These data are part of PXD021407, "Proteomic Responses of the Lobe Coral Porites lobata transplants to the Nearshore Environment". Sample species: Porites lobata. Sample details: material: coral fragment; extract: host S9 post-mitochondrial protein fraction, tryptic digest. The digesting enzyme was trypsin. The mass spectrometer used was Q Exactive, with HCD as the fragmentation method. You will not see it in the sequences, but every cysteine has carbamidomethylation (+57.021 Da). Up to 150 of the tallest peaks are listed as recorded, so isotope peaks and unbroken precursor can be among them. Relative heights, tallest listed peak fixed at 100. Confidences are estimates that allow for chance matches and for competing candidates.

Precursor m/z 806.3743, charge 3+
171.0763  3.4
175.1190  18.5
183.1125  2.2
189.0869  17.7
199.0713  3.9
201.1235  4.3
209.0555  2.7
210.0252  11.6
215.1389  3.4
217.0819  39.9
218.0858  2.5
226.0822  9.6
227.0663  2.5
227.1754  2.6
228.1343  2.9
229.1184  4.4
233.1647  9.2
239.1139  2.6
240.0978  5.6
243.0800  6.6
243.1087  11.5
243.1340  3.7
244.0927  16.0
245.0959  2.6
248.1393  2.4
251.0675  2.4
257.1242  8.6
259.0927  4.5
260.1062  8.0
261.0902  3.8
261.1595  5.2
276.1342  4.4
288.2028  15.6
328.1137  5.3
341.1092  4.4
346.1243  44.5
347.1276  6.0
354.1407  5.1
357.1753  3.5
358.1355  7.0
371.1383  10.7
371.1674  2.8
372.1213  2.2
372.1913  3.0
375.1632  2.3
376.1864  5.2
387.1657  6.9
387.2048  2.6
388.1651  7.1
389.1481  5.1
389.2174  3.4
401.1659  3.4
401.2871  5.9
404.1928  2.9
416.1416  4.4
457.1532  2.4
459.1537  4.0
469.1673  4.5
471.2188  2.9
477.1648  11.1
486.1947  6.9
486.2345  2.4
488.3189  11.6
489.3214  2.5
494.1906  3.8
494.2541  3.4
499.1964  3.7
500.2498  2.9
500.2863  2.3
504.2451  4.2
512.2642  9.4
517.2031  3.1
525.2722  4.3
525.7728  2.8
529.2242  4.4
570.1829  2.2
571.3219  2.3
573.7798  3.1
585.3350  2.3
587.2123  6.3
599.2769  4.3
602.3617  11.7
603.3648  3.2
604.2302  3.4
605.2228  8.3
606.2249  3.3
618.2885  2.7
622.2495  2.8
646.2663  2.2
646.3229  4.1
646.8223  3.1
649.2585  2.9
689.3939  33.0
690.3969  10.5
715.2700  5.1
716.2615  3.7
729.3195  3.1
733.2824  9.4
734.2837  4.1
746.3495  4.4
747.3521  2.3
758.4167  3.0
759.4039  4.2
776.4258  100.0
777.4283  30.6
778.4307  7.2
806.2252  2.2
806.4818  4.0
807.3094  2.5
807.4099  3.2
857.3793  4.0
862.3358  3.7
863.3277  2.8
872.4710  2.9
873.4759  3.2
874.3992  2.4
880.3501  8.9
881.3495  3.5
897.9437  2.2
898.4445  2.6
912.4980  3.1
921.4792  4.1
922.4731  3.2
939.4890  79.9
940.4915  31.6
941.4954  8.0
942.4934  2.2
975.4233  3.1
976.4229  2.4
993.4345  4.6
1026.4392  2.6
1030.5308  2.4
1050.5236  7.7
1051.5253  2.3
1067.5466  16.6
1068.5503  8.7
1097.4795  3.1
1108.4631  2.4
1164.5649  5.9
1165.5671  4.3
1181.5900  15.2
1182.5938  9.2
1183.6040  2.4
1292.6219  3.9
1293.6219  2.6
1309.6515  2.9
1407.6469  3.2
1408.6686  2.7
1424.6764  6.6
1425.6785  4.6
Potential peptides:
1. SEEMQQFLDQNQYSSNSILR - 0.99
Modifications: none | Elemental formula: C101H157N29O38S | Share of listed intensity explained: 81% | Residues the ladder does not order: S1-E2
Marked peaks: 175.1190 is y1 | 183.1125 is internal-SI-H2O | 189.0869 is a2 | 199.0713 is b2-H2O | 201.1235 is internal-SI | 217.0819 is b2 | 218.0858 is b2 13C | 227.1754 is internal-IL | 229.1184 is internal-LD | 233.1647 is internal-FL-CO | 243.0800 is internal-EM-H2O | 243.1087 is internal-QN | 244.0927 is internal-DQ | 245.0959 is internal-DQ 13C | 248.1393 is internal-QF-CO | 257.1242 is internal-QQ | 259.0927 is internal-EE | 260.1062 is internal-MQ | 261.0902 is internal-EM | 261.1595 is internal-FL | 276.1342 is internal-QF | 288.2028 is y2 | 328.1137 is b3-H2O | 346.1243 is b3 | 347.1276 is b3 13C | 357.1753 is internal-LDQ | 358.1355 is internal-DQN | 371.1383 is internal-EMQ-H2O | 371.1674 is internal-QNQ | 376.1864 is internal-FLD | 388.1651 is internal-MQQ | 389.1481 is internal-EMQ | 389.2174 is internal-QFL | 401.2871 is y3 | 404.1928 is internal-QQF | 459.1537 is b4-H2O | 471.2188 is internal-LDQN | 477.1648 is b4 | 486.1947 is internal-DQNQ | 488.3189 is y4 | 489.3214 is y4 13C | 504.2451 is internal-QFLD | 525.2722 is y9-H2O^2 | 525.7728 is y9-H2O^2 13C | 585.3350 is y5-NH3 | 587.2123 is b5-H2O | 602.3617 is y5 | 603.3648 is y5 13C | 605.2228 is b5 | 606.2249 is b5 13C | 646.3229 is y11-H2O^2 | 646.8223 is y11-H2O^2 13C | 689.3939 is y6 | 690.3969 is y6 13C | 715.2700 is b6-H2O | 716.2615 is b6-NH3 | 733.2824 is b6 | 734.2837 is b6 13C | 758.4167 is y7-H2O | 759.4039 is y7-NH3 | 776.4258 is y7 | 777.4283 is y7 13C | 778.4307 is y7 13C2 | 862.3358 is b7-H2O | 863.3277 is b7-NH3 | 880.3501 is b7 | 881.3495 is b7 13C | 897.9437 is y15-H2O^2 | 898.4445 is y15-H2O^2 13C | 921.4792 is y8-H2O | 939.4890 is y8 | 940.4915 is y8 13C | 941.4954 is y8 13C2 | 942.4934 is y8 13C3 | 975.4233 is b8-H2O | 976.4229 is b8-H2O 13C | 993.4345 is b8 | 1050.5236 is y9-NH3 | 1051.5253 is y9-NH3 13C | 1067.5466 is y9 | 1068.5503 is y9 13C | 1108.4631 is b9 | 1164.5649 is y10-NH3 | 1165.5671 is y10-NH3 13C | 1181.5900 is y10 | 1182.5938 is y10 13C | 1183.6040 is y10 13C2 | 1292.6219 is y11-NH3 | 1293.6219 is y11-NH3 13C | 1309.6515 is y11 | 1407.6469 is y12-NH3 | 1424.6764 is y12 | 1425.6785 is y12 13C